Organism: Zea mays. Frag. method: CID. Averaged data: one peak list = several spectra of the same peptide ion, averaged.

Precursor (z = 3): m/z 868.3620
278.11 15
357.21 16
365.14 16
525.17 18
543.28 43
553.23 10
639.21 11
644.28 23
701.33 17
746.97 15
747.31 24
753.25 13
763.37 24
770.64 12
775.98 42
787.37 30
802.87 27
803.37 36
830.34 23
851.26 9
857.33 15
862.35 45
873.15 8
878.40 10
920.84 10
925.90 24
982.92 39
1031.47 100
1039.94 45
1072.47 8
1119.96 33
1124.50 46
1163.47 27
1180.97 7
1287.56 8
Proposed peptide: GGYSC[+57.0215]NNDMGFLGSAGHDPLFYSH
Probability correct: 99%
Theoretical neutral mass: 2602.0642 Da
Bonds covered: 13 of 23
Order taken from the database: D8-M9, G10-L12, G13-A15, G16-H17, P19-L20, F21-Y22, S23-H24
Peak assignments:
  278.11 b3+
  365.14 b4+
  525.17 b5+
  553.23 y4+
  639.21 b6+
  644.28 y12++
  753.25 b7+
  763.37 y6+
  775.98 y21+++
  802.87 y15++
  803.37 y15++ 13C
  830.34 y22+++
  851.26 b8-NH3+
  862.35 precursor-H2O+++
  878.40 y7+
  920.84 b18++
  925.90 y17++
  982.92 y18++
  1039.94 y19++
  1072.47 y9+
  1119.96 y20++
  1163.47 y21++
  1180.97 b22++
  1287.56 y12+